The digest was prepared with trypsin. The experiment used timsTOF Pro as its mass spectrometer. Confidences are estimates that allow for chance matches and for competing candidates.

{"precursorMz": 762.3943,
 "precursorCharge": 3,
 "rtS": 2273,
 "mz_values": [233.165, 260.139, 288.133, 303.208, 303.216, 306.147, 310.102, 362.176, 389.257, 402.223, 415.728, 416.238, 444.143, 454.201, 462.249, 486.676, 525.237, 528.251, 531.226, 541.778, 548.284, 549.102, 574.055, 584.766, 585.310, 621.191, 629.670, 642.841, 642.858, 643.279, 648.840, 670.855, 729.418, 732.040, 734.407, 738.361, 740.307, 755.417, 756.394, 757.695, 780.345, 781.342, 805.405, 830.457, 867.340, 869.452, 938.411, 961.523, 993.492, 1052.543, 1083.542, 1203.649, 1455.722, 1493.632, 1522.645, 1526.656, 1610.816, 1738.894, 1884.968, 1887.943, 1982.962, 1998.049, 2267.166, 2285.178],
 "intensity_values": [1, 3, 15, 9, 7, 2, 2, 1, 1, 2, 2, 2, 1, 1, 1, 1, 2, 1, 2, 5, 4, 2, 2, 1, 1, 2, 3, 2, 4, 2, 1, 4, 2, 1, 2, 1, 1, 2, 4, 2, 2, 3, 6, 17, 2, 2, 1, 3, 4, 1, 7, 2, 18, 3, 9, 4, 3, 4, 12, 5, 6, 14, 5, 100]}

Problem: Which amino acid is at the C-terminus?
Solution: Arginine (R)

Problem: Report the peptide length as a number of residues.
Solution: The peptide is 19 residues long.

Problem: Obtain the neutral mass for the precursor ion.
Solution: Applying (m/z − 1.00728) × 3 yields 2284.161 Da.

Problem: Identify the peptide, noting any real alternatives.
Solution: TWIFKGEVLEHDPMALDKR (99%)

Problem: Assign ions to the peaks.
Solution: 260.139 is a2, 288.133 is b2, 303.216 is y2, 389.257 is internal-IFK, 415.728 is y7++, 528.251 is internal-PMALD, 541.778 is y9++, 548.284 is b4, 670.855 is b11++, 756.394 is precursor-H2O+++, 805.405 is y14++, 830.457 is y7, 869.452 is y15++, 961.523 is b8, 1083.542 is y18-H2O++, 1203.649 is b10, 1455.722 is b12, 1884.968 is y16, 1982.962 is b17, 1998.049 is y17, 2285.178 is precursor

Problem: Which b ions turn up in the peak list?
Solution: b2, b4, b8, b10, b11, b12 and b17.

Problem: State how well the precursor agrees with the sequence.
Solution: A theoretical m/z of 762.3964 puts the error at -2.8 ppm.

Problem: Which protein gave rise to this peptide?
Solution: Small ribosomal subunit protein uS3 (rpsC, B8H4E0), residues 200 to 218.

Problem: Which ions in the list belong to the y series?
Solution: y2, y7, y9, y14, y15, y16 and y17.